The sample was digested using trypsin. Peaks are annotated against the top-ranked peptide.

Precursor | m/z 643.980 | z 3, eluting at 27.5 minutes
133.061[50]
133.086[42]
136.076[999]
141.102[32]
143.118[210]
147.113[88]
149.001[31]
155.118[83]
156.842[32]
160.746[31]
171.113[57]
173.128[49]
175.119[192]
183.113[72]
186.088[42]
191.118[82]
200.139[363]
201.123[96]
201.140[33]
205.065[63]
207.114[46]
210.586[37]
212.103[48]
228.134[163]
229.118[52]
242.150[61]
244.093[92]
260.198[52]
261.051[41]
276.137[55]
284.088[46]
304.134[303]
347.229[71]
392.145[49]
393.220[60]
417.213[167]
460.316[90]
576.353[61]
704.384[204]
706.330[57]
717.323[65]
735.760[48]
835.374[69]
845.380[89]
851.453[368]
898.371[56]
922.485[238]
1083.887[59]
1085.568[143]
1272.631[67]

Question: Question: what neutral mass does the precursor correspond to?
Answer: Neutral mass = 3 × (m/z − 1.00728) = 1928.918 Da.

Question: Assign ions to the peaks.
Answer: 147.113 y1 +K, 260.198 y2 +L, 347.229 y3 +S, 460.316 y4 +L, 704.384 y6 +ED, 851.453 y7 +F, 922.485 y8 +A, 1085.568 y9 +Y, 205.065 b2 +M[+15.9949]G, 304.134 b3 +V, 417.213 b4 +L, 717.323 b7 +GQD, 845.380 b8 +Q, 276.137 a3, 143.118 internal-LG-CO, 171.113 internal-LG, 173.128 internal-LS-CO, 183.113 internal-LS-H2O, 186.088 internal-GQ, 201.123 internal-LS, 229.118 internal-DL, 244.093 internal-QD, 392.145 internal-FED, 136.076 Y immonium

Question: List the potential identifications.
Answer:
#1 M[+15.9949]GVLGQDQYAFEDLSLK - 99%

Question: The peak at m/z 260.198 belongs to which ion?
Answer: m/z 260.198 is identified as y2, representing the last 2 residues (LK), charge 1+.

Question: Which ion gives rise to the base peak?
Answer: The m/z 136.076 peak is Y immonium, meaning the immonium ion of tyrosine.

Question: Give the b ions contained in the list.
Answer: b2, b3, b4, b7 and b8.

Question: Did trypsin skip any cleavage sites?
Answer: Missed sites: 0.